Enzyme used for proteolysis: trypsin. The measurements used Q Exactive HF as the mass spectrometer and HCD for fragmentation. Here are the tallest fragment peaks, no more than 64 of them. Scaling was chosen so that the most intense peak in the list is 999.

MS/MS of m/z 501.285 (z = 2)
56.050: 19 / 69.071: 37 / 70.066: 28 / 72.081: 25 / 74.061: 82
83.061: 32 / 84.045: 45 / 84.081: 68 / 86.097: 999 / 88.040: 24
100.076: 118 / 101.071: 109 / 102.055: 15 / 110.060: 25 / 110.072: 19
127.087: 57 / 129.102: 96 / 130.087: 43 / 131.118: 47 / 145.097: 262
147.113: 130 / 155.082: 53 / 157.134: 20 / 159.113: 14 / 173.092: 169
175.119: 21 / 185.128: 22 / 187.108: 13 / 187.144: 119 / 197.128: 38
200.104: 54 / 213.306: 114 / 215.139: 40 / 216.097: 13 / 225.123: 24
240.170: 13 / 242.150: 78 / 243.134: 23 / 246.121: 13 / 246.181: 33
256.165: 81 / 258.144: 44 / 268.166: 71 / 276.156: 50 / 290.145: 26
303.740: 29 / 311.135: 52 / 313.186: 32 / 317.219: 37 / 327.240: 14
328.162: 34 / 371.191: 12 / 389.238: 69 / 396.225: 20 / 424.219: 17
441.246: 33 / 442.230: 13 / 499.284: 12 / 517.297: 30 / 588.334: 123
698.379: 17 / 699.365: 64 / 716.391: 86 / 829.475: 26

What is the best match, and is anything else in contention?
- ATIQAQLEK (0.99)

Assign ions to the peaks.
147.113 (y1); 276.156 (y2); 389.238 (y3); 517.297 (y4); 588.334 (y5); 716.391 (y6); 829.475 (y7); 173.092 (b2); 129.102 (y1-H2O); 130.087 (y1-NH3); 258.144 (y2-H2O); 499.284 (y4-H2O); 698.379 (y6-H2O); 699.365 (y6-NH3); 155.082 (b2-H2O); 268.166 (b3-H2O); 396.225 (b4-H2O); 145.097 (a2); 187.144 (int TI-CO); 197.128 (int TI-H2O); 200.104 (int QA); 215.139 (int TI); 225.123 (int LE-H2O); 242.150 (int IQ); 243.134 (int LE); 313.186 (int IQA); 328.162 (int QAQ); 371.191 (int QLE); 441.246 (int IQAQ); 442.230 (int AQLE); 74.061 (imm(T)); 84.045 (imm(E-H2O)); 84.081 (imm(K-NH3)); 86.097 (imm(L/I)); 101.071 (imm(Q)); 102.055 (imm(E))